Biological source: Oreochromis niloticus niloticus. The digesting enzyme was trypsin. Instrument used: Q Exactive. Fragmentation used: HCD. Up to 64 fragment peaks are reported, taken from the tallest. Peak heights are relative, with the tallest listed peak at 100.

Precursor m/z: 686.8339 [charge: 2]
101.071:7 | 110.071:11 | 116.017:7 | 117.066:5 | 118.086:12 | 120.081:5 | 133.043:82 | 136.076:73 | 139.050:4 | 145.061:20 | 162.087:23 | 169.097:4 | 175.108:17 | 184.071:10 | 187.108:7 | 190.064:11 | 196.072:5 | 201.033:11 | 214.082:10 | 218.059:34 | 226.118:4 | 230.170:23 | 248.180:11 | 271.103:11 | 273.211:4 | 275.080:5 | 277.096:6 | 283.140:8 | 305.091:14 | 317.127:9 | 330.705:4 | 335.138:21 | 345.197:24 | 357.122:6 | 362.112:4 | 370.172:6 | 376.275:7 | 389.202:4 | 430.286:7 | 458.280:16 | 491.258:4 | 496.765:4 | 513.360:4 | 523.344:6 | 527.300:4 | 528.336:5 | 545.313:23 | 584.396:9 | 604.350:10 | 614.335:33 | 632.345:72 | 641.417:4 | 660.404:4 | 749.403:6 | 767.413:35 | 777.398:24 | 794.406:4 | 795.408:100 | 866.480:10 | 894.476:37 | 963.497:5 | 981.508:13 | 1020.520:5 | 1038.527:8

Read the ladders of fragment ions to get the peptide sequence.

Precursor neutral mass is 1371.653 Da (m/z 686.8339, charge state 2+).

The y ladder begins at 19.018 (water plus a proton) and is read from the C-terminus:
y1 118.086: +99.068 = V
y2 175.108: +57.022 = G
y3 335.138: +160.030 = C(+57.02)
Taking the last y ion from MH+ leaves 1037.52 = an open gap

b ladder (N-terminus first), start = proton (1.007):
b1 345.197: +344.190 = D with the terminal +229.16
b2 458.280: +113.083 = L/I
b3 545.313: +87.033 = S
b4 632.345: +87.032 = S
b5 795.408: +163.063 = Y
b6 894.476: +99.068 = V
b7 981.508: +87.032 = S
b8 1038.527: +57.019 = G
Subtracting water and the last b ion from MH+: 316.12 = maybe C(+57.02) + R; order not shown

Match = (tmt)-DLSSYVSGC(cam)GV, mass (calc.) = 1371.654 Da. Caveat: nothing in these steps tells L from I.

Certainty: firm, 99%
Ion assignments: 117.066 -> int. SG-CO, 118.086 -> y1, 133.043 -> C(cam) immonium, 136.076 -> Y immonium, 145.061 -> int. SG, 169.097 -> int. VS-H2O, 175.108 -> y2, 187.108 -> int. VS, 190.064 -> int. GC(cam)-CO, 218.059 -> int. GC(cam), 230.170 -> tag ion, 275.080 -> int. GC(cam)G, 305.091 -> int. SGC(cam), 317.127 -> y3-H2O, 335.138 -> y3, 345.197 -> b1, 362.112 -> int. SGC(cam)G, 430.286 -> a2, 458.280 -> b2, 527.300 -> b3-H2O, 545.313 -> b3, 604.350 -> a4, 614.335 -> b4-H2O, 632.345 -> b4, 767.413 -> a5, 777.398 -> b5-H2O, 795.408 -> b5, 866.480 -> a6, 894.476 -> b6, 963.497 -> b7-H2O, 981.508 -> b7, 1020.520 -> b8-H2O, 1038.527 -> b8